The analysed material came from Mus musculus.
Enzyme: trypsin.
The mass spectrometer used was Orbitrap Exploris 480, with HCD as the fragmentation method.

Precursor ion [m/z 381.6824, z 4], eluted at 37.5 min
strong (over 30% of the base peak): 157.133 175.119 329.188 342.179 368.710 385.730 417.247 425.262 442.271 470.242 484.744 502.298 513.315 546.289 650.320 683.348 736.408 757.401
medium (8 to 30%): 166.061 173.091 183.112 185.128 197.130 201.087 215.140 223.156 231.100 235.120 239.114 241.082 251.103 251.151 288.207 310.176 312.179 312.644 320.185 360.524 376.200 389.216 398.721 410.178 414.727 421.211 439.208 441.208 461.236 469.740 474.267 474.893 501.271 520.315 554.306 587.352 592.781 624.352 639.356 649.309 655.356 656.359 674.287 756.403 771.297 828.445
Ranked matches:
  TTHTDGDIHELER | 0.99
Mods: none; Formula: C62H98N20O25; Calculated monoisotopic mass: 1522.7012 Da; Explained intensity: 22%; Backbone bonds with an ion: 9 of 12; Protein match: Nuclear transcription factor, X-box binding-like 1 (Nfxl1, E9Q8I7); Position in protein: 139-151; Protein's organism: Mus musculus; Precursor neutral mass: 1522.700 Da; Peptide ends: one end was not made by the enzyme
Fragment assignments: 175.12 [y1+]; 342.18 [y5++]; 398.72 [y6++]; 417.25 [y3+]; 441.21 [b4+]; 474.89 [y12+++]; 484.74 [y8++]; 546.29 [y4+]; 592.78 [y10++]; 683.35 [y5+]